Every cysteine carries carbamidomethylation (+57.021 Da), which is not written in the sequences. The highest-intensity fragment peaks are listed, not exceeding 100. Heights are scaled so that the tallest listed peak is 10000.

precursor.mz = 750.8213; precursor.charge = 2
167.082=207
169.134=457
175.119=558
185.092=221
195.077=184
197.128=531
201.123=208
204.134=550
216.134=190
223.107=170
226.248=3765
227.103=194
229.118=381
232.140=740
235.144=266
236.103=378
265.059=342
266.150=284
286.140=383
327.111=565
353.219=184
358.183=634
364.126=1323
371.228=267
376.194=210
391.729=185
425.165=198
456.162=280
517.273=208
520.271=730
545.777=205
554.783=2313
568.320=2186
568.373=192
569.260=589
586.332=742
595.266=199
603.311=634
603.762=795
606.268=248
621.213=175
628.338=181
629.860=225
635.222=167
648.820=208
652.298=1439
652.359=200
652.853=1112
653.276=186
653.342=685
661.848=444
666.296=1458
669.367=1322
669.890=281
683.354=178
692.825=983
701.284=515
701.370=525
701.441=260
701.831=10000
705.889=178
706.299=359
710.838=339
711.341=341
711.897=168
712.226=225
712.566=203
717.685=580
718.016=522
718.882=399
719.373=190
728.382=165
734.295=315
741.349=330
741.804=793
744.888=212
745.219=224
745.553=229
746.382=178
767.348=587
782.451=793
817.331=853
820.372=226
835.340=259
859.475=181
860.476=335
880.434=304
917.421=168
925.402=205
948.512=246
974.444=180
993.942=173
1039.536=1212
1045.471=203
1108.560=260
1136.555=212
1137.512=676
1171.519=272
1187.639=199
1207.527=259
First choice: VPS[Phospho]PCLTPIGS[Phospho]GR
Chance of being right: 98%
Alternatives: -
PTMs: phosphorylation on S3 and phosphorylation on S11
Molecular formula: C57H99N17O24P2S
Monoisotopic mass: 1499.6245 Da
Explained intensity: 52%
Neutral mass: 1499.628 Da
Assignments: 169.134 (a2) | 175.119 (y1) | 197.128 (b2) | 232.140 (y2) | 265.059 (int(PS[Phospho])) | 266.150 (b3-H3PO4) | 358.183 (y4-H3PO4) | 364.126 (b3) | 391.729 (y8-H3PO4++) | 456.162 (y4) | 520.271 (y10-H3PO4++) | 568.320 (y6-H3PO4) | 569.260 (y10++) | 621.213 (b5) | 635.222 (int(PS[Phospho]PCL)) | 652.298 (y12-H3PO4++) | 666.296 (y6) | 669.367 (y7-H3PO4) | 701.284 (y12++) | 701.831 (p-H3PO4++) | 706.299 (a6) | 734.295 (b6) | 767.348 (y7) | 782.451 (y8-H3PO4) | 817.331 (b7-H2O) | 835.340 (b7) | 880.434 (y8) | 1039.536 (y10-H3PO4) | 1045.471 (b9) | 1137.512 (y10) | 1171.519 (b11-H3PO4)

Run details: Source organism: Arabidopsis thaliana. Conditions of this sample: strain: Col-0; genotype: wild type; material: root; treatment: abscisic acid (ABA); dose: 50 µM; time: 0 min; extract: phosphopeptide enrichment (HAMMOC). For digestion, trypsin was used. The measurements used Q Exactive as the mass spectrometer and HCD for fragmentation.